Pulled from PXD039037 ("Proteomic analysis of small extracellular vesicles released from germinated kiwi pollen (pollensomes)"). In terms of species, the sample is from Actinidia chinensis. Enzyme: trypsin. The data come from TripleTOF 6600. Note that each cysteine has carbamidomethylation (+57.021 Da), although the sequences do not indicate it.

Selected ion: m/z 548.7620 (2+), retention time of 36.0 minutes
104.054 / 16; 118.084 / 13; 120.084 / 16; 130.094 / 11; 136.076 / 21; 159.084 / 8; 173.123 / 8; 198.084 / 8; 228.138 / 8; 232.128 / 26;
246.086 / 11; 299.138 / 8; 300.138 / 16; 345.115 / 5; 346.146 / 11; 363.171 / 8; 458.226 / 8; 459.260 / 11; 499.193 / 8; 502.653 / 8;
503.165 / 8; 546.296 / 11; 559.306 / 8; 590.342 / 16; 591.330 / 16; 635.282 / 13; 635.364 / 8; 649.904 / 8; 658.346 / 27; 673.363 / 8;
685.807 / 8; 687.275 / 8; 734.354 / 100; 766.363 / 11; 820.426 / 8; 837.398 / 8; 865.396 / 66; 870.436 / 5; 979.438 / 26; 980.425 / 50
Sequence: VPYVSGMMNV, firm
Chemical formula: C48H77N11O14S2
Theoretical neutral mass: 1095.5093 Da
Precursor mass error: +0.1 ppm
Residues whose order the peaks leave open: V1-V4, G6-M7
What each peak is: 104.054: M immonium, 118.084: y1, 136.076: Y immonium, 232.128: y2, 346.146: y3-NH3, 363.171: y3, 459.260: b4, 546.296: b5, 635.282: int(PYVSGM), 734.354: b7, 837.398: a8, 865.396: b8, 979.438: b9, 980.425: y9-NH3